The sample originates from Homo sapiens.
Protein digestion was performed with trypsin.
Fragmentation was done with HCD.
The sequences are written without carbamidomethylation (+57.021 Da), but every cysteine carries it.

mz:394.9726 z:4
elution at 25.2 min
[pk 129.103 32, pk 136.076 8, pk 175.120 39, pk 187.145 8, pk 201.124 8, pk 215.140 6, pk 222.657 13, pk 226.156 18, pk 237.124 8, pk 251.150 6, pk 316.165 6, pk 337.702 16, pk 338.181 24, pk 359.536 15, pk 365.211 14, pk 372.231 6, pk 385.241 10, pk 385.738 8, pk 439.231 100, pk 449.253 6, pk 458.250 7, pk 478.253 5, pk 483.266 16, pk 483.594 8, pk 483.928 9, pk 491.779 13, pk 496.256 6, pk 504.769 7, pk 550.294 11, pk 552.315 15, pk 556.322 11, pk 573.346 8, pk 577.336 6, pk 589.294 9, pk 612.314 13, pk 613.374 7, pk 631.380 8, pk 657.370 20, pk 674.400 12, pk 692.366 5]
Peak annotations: 175.120: y1 | 338.181: y2 | 439.231: y3 | 552.315: y4 | 612.314: y9++ | 483.594: y11+++ | 226.156: b2 | 449.253: b7++ | 504.769: b8-NH3++ | 187.145: int(IT-CO) | 215.140: int(IT) | 136.076: imm. Y | 483.928: y11+++ iso1
Top candidate: KPKWDKNQITYR, almost certain
Modified residues: none; Formula: C72H113N21O19; Theoretical neutral mass: 1575.8522 Da; Share of listed intensity explained: 48%; Backbone bonds with an ion: 8 of 11; Protein match: 72 kDa type IV collagenase (MMP2, P08253); Precursor neutral mass: 1575.861 Da; Order not fixed by the main ion series: W4-N7